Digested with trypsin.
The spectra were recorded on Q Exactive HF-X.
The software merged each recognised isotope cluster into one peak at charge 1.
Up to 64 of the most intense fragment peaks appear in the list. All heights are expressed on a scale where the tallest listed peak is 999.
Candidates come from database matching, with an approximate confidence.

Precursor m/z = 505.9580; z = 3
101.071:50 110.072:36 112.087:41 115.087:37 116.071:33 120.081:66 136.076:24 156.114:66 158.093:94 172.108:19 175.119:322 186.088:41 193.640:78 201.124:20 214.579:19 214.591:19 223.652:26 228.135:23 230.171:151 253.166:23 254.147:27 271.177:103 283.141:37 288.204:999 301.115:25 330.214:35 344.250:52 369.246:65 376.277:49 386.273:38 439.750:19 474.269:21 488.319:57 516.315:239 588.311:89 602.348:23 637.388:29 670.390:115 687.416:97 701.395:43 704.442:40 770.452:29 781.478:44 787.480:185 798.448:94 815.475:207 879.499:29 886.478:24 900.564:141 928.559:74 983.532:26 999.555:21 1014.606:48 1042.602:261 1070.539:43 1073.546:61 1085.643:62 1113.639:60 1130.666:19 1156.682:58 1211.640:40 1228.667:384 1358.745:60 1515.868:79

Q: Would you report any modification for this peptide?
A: Yes, the peptide is modified: a TMT 6/10/11-plex tag on the N-terminus.

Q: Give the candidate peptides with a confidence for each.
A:
1. [+229.1629]-RFPGQLNADLR (prob. 0.99)

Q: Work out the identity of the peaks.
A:
- y2, 288.204
- b9, 1228.667
- y1, 175.119
- b7, 1042.602
- b2-NH3, 516.315
- b5, 815.475
- a5, 787.480
- cleaved tag, 230.171
- a6, 900.564
- b4-NH3, 670.390
- y2-NH3, 271.177
- b4, 687.416
- y1-NH3, 158.093
- b5-NH3, 798.448
- y5, 588.311
- parent, 1515.868
- b1++, 193.640
- b6, 928.559
- immonium F, 120.081
- a8, 1085.643
- b8, 1113.639
- immonium Q, 101.071
- a7, 1014.606
- y6, 701.395
- int GQ, 186.088
- immonium R-NH3, 112.087
- b9-NH3, 1211.640
- b1, 386.273
- int PGQ, 283.141
- y9, 983.532
- int NAD, 301.115
- y8, 886.478
- int LN, 228.135
- y4, 474.269

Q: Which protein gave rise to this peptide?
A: Tubulin beta-3 chain (TUBB3, Q13509), residues 241 to 251 (not unique: other genes encoding it, 9).